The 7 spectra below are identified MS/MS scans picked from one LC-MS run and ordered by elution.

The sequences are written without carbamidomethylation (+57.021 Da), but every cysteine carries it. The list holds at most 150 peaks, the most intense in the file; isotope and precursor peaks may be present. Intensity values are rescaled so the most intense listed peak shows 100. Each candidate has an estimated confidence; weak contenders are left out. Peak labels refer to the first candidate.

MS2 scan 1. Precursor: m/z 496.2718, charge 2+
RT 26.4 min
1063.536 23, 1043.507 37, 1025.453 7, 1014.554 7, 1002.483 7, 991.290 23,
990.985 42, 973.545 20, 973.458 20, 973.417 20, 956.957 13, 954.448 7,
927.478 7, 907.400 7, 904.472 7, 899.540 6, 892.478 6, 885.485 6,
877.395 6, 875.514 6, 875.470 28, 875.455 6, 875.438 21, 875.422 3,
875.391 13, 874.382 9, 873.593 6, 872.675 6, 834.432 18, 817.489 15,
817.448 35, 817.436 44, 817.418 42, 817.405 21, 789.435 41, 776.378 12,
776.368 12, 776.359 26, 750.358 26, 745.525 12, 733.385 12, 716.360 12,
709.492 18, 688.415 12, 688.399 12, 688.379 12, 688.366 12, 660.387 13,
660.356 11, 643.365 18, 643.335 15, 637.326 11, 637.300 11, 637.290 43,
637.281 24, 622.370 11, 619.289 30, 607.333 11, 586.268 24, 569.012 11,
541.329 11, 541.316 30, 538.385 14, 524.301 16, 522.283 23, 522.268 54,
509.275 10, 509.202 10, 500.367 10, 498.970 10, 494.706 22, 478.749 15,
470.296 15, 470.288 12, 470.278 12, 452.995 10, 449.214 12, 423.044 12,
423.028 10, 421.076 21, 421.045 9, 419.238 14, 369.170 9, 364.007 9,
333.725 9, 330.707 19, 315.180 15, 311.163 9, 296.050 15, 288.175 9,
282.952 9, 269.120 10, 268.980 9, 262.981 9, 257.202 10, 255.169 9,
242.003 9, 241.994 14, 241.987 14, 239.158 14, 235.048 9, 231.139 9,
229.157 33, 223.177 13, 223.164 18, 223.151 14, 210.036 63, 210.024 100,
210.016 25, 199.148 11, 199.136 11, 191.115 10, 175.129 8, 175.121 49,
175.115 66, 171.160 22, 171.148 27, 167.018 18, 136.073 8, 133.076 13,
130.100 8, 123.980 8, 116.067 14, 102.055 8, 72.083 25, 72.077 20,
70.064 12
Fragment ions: y1 +R (175.121), y4 +AFE (522.268), y5 +D (637.290), y7 +VR (892.478), b2 +VV (199.148), b4 +RD (470.278), b5 +A (541.316), b6 +F (688.379), b7 +E (817.418), y5-H2O (619.289), y6-NH3 (776.368), y7-NH3 (875.438), a2 (171.148), a6 (660.387), a7 (789.435), Imm-V (72.083), Imm-E (102.055)
Best hit: VVRDAFER (almost certain)
Protein: 3-isopropylmalate dehydrogenase (leuB, A0ABM9GPE3) | Observed mass: 990.529 Da | Residues whose order the peaks leave open: none

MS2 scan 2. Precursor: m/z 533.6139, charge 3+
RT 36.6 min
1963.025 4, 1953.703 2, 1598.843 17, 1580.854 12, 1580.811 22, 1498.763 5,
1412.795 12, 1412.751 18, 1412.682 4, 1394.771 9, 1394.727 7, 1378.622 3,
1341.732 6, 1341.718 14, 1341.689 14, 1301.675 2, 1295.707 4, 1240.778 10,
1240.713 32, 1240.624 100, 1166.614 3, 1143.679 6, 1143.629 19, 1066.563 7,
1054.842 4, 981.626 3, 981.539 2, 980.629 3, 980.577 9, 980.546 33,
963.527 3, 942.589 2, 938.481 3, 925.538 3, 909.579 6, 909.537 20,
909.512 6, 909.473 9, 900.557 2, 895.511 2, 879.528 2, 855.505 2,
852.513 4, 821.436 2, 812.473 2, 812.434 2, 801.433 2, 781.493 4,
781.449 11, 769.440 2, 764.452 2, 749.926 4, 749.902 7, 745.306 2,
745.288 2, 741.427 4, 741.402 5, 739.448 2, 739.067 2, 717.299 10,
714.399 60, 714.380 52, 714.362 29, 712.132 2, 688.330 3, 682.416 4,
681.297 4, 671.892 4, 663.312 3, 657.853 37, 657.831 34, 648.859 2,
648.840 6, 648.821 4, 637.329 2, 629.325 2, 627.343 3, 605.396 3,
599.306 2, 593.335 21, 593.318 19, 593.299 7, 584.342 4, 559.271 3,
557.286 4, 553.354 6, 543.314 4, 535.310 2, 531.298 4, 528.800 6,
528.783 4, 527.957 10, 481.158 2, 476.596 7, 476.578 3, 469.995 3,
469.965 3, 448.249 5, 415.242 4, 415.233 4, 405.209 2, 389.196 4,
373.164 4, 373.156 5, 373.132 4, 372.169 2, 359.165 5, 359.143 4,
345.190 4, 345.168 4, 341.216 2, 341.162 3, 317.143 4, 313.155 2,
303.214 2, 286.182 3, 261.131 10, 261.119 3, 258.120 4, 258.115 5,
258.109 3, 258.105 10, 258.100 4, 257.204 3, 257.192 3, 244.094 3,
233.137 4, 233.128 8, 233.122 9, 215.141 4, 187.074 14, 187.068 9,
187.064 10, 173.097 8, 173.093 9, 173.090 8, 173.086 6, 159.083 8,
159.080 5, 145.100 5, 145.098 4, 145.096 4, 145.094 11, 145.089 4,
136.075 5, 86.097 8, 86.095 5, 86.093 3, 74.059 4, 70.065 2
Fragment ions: y2 +KR (303.214), y4 +LH (553.354), y5 +E (682.416), y7 +AV (852.513), y8 +G (909.537), y9 +A (980.577), y10 +Y (1143.629), y12 +TP (1341.732), y13 +A (1412.751), b2 +DA (187.074), b3 +A (258.109), b4 +T (359.165), b13^2 (648.821), y6-NH3 (764.452), y9-NH3 (963.527), y13-H2O (1394.771), a2 (159.080), parent (1598.843), Imm-P (70.065), Imm-L/I (86.097), Imm-Y (136.075)
Best hit: DAATPYAGAVELHKR (highly likely)
Observed mass: 1597.820 Da | Residues whose order the peaks leave open: D1-A2, A9-V10, L12-H13, K14-R15

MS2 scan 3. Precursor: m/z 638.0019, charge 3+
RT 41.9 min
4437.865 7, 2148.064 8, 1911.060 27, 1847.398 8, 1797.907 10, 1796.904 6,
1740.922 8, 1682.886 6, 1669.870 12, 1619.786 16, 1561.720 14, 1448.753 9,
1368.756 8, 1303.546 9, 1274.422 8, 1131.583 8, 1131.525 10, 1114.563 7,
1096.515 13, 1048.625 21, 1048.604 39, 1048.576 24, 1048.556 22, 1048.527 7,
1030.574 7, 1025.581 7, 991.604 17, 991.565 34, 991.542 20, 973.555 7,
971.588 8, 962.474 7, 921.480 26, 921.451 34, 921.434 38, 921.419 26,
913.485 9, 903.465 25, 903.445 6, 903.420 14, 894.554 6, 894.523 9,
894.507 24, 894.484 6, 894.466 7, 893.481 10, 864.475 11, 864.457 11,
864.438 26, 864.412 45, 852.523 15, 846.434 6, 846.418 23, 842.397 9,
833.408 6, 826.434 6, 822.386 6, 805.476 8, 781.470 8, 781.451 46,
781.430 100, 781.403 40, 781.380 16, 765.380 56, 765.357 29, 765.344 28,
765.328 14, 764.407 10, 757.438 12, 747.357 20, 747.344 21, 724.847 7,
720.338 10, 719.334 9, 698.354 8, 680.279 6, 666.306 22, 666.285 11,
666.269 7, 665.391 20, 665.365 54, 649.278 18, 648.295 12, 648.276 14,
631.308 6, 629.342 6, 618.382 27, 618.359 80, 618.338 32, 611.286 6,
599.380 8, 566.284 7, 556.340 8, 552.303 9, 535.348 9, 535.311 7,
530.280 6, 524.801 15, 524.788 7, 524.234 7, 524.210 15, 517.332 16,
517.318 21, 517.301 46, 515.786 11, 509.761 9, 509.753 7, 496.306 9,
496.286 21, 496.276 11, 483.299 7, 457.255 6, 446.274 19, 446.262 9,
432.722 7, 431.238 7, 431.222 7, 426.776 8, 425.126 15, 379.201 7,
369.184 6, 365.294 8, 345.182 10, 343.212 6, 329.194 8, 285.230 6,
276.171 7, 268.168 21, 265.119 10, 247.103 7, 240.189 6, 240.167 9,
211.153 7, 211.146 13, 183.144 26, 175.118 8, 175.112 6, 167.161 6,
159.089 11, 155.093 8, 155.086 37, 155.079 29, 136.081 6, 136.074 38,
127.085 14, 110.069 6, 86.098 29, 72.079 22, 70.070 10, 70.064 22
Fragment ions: y1 +R (175.118), y2 +T (276.171), y4 +LG (446.274), y5 +A (517.301), y6 +T (618.359), y7 +Y (781.430), y8 +L (894.507), y9 +P (991.565), y9^2 (496.286), y10 +G (1048.576), y10^2 (524.801), b6 (666.285), b7 +V (765.357), b8 +V (864.412), b8^2 (432.722), b9 +G (921.434), b10^2 +P (509.761), b11 +L (1131.583), b13^2 +YT (698.354), y7-NH3 (764.407), y9-H2O (973.555), y10-H2O (1030.574), y10-H2O^2 (515.786), b6-H2O (648.276), b7-H2O (747.344), b8-H2O (846.418), b9-H2O (903.420), b11-NH3 (1114.563), b15-H2O^2 (781.403), b16-NH3 (1619.786), internal GPL (268.168), Imm-P (70.064), Imm-V (72.079), Imm-L/I (86.098), Imm-H (110.069), Imm-Y (136.074)
Best hit: QLHGDDVVGPLYTALGTR (almost certain)
Observed mass: 1910.984 Da | Residues whose order the peaks leave open: Q1-D6, L15-G16

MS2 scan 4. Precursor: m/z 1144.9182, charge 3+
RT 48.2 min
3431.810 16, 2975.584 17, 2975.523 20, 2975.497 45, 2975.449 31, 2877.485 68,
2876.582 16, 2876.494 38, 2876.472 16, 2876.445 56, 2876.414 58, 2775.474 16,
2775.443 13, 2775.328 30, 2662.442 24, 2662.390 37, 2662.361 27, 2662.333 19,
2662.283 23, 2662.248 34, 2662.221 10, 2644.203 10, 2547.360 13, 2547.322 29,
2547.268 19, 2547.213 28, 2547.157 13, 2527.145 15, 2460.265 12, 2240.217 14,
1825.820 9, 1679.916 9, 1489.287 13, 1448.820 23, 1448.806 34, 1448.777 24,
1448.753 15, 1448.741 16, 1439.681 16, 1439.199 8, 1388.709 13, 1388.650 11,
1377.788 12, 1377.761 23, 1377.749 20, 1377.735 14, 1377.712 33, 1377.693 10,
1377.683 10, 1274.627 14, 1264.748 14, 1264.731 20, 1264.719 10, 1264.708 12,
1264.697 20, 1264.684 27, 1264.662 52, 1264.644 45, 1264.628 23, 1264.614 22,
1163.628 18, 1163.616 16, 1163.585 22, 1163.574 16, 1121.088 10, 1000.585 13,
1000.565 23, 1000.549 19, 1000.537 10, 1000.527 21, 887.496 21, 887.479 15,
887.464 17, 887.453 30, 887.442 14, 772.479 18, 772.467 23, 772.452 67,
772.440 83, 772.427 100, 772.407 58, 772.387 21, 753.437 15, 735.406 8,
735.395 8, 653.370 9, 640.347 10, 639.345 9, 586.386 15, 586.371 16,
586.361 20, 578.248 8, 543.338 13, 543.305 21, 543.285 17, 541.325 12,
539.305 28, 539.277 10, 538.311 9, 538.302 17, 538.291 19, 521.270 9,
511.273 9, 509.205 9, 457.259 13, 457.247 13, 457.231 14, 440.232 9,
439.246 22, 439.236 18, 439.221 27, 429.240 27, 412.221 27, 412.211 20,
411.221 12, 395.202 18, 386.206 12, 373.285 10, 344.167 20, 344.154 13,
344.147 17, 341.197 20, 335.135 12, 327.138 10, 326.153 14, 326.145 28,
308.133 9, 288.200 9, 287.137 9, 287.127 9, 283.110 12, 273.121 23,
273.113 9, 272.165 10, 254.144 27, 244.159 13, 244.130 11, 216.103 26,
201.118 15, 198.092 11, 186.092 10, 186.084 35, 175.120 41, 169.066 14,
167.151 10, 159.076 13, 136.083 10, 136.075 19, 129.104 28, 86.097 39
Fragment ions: y1 +R (175.120), y2 +L (288.200), y5 +QGI (586.371), y7 +GE (772.427), y8 +D (887.453), y9 +L (1000.549), y10 +Y (1163.616), y11 +T (1264.662), y12 +I (1377.735), y13 +A (1448.777), y21^2 (1121.088), y24^2 +SGY (1274.627), y26^2 +LD (1388.709), y27^2 +T (1439.199), b2 +AN (186.084), b3 +T (287.137), b4 +G (344.154), b5 +L (457.247), b29 (2975.449), b4-H2O (326.145), b5-H2O (439.236), b6-H2O (538.302), b6-NH3 (539.277), b7-H2O (639.345), b25-H2O^2 (1264.644), internal TAA (244.130), internal NTG (273.121), internal YGN (335.135), internal NTGL (386.206), Imm-L/I (86.097), Imm-Y (136.075)
Best hit: ANTGLVTLDSGYGNTAAYKSAITYLDGEQGILR (highly likely)
Observed mass: 3431.733 Da | Residues whose order the peaks leave open: A1-N2, L8-D9, S10-Y12, G13-S20, G27-E28, G30-I31

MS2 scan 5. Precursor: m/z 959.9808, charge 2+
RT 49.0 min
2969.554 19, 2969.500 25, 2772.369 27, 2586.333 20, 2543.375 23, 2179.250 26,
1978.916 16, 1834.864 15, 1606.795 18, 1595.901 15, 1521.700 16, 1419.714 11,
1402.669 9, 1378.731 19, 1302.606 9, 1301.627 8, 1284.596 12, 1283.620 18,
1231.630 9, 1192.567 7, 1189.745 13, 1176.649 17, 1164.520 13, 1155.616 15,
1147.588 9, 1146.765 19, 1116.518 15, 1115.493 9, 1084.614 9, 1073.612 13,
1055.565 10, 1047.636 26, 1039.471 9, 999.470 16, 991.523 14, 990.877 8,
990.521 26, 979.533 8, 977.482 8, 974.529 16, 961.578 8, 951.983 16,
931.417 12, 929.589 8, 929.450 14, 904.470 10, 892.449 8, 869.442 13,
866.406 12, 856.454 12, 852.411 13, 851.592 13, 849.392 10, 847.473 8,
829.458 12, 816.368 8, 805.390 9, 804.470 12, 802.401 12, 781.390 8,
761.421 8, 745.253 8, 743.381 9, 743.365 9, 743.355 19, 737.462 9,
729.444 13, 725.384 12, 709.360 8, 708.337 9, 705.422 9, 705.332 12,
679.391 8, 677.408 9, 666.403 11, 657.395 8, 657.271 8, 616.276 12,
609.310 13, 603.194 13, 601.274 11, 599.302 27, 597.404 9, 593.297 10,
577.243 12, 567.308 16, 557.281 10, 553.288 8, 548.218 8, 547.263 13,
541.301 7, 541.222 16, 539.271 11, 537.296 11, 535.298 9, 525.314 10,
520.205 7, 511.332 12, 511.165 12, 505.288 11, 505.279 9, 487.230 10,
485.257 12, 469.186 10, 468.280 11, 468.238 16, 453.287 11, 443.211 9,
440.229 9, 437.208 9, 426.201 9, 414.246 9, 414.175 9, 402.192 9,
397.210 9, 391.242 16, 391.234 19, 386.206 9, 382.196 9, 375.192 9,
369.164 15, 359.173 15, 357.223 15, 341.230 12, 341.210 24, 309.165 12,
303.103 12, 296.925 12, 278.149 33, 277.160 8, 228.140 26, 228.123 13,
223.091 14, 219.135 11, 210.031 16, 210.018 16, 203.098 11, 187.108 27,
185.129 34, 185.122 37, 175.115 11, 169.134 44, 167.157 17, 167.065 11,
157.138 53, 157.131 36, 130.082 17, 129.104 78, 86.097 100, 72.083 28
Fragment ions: y2 +MK (278.149), y3 +L (391.234), y4 +N (505.288), y7 +SVL (804.470), y9 +GE (990.521), b2 +AL (185.129), b7 (743.355), b8 +W (929.450), b10 +GE (1115.493), b12 +SV (1301.627), y1-H2O (129.104), b12-NH3 (1284.596), a2 (157.131), Imm-V (72.083), Imm-L/I (86.097), y9 13C (991.523)
Best hit: ALEGDKEWGESVLNLMK (highly likely)
Protein: Elongation factor Tu (tuf, A0ABN8UYK9) | Observed mass: 1917.947 Da | Residues whose order the peaks leave open: A1-L2, E3-E7, G9-E10, S11-V12, M16-K17

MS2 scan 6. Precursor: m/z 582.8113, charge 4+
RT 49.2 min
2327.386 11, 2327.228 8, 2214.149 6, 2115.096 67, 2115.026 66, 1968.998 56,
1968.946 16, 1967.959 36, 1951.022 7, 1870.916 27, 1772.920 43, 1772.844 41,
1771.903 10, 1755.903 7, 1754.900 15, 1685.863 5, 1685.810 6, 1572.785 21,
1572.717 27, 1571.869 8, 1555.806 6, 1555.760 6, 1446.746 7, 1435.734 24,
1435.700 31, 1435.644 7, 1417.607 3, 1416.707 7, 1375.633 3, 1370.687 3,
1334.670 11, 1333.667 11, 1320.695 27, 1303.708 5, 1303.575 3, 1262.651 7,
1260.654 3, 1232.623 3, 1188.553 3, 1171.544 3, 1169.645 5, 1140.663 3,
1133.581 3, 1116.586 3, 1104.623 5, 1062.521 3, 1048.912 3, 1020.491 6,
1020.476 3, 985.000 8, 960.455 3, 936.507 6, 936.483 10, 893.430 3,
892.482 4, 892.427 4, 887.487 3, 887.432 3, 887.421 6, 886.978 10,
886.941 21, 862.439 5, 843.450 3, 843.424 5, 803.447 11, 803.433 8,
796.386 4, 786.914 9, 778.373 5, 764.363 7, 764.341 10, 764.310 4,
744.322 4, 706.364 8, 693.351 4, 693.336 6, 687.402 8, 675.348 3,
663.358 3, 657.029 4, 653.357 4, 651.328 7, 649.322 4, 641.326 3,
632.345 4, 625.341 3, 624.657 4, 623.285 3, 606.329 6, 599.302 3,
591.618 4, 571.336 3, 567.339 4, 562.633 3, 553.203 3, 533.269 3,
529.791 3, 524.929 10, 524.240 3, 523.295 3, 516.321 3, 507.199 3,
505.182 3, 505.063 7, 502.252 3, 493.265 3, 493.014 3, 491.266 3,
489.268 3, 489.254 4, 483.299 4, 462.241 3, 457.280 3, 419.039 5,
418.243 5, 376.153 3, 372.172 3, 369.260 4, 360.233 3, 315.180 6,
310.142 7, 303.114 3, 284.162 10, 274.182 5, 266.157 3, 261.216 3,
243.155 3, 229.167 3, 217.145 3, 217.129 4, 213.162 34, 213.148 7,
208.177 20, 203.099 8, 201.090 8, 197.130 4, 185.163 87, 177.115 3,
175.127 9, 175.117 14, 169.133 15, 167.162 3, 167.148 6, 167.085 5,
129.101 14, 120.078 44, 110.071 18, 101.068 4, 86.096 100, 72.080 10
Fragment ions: y1 +R (175.117), y2 +V (274.182), y5 +FGQ (606.329), y12 (1320.695), y13 +D (1435.700), y14 +H (1572.785), y14^3 (524.929), y15 +I (1685.863), y15^2 (843.424), y16 +S (1772.844), y16^2 (886.941), y17^2 +V (936.483), y17^3 (624.657), y18 +P (1968.998), y18^2 (985.000), b2 +IV (213.162), b3 +F (360.233), b4 +P (457.280), y6-H2O (675.348), y11-NH3 (1232.623), y14-NH3 (1555.760), y14-NH3^2 (778.373), y16-H2O (1754.900), y18-H2O (1951.022), a2 (185.163), internal PV-CO (169.133), internal PV (197.130), internal PVS (284.162), Imm-V (72.080), Imm-L/I (86.096), Imm-H (110.071), Imm-F (120.078), y16-H2O 13C (1755.903)
Best hit: IVFPVSIHDAQSRGQSFGQVR (almost certain)
Observed mass: 2327.216 Da | Residues whose order the peaks leave open: I1-V2, A10-S16, F17-Q19

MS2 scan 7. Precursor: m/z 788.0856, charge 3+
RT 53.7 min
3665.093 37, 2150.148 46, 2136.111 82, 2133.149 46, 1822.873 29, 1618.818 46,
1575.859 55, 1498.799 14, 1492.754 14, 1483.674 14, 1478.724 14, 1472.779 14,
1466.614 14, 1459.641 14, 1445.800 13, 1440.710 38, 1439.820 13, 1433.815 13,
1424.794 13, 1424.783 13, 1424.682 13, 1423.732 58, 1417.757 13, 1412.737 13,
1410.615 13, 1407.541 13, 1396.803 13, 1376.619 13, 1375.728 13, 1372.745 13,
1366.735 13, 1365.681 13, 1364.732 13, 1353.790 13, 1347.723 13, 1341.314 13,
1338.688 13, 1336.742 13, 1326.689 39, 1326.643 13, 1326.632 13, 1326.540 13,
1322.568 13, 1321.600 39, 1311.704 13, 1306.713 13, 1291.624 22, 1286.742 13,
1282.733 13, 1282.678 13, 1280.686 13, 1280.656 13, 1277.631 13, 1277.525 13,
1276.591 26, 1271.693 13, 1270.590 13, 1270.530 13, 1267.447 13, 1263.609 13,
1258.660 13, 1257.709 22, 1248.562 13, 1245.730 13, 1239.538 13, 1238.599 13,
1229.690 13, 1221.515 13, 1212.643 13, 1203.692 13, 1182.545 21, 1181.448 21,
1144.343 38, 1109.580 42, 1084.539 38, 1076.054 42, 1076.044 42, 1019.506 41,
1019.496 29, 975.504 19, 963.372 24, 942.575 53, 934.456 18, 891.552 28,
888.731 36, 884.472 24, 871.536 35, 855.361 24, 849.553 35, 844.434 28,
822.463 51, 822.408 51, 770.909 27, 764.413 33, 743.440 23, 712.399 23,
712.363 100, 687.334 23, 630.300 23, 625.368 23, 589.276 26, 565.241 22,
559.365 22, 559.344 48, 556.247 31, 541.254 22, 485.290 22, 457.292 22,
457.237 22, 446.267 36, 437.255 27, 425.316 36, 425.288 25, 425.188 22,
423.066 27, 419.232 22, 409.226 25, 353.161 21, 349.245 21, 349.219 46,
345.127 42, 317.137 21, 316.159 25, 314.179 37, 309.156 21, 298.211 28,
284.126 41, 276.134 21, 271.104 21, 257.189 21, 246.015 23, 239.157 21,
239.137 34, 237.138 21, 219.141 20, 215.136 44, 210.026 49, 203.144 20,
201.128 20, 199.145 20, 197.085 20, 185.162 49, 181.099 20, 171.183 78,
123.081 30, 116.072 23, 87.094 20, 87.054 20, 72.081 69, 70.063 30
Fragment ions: y4 (446.267), y5 +L (559.365), y8 +QAL (871.536), y9 +A (942.575), y12 +SEV (1257.709), y15^2 +PGE (770.909), b4 (437.255), b9 (822.408), b14 (1321.600), b4-H2O (419.232), Imm-P (70.063), Imm-V (72.081)
Best hit: SLVHGGDGVPGESEVAQALLGLTR (highly likely)
Protein: Uncharacterized protein YyaL (SGL43_05334, A0ABM9H3S7) | Observed mass: 2361.235 Da | Residues whose order the peaks leave open: S1-H4, G5-V9, P10-E12, S13-E14, Q17-L19, G21-R24

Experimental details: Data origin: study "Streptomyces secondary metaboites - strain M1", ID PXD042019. The sample is from Streptomyces globisporus. A Streptomyces globisporus isolate (strain M1) from the rhizosphere of a traditional medicinal plant was characterised as a source of antimicrobial secondary metabolites. Its intracellular proteome from mycelium of a three-day broth culture was profiled by a single label-free shotgun proteomics run. The digestion used trypsin. Mass spectrometer: TripleTOF 5600.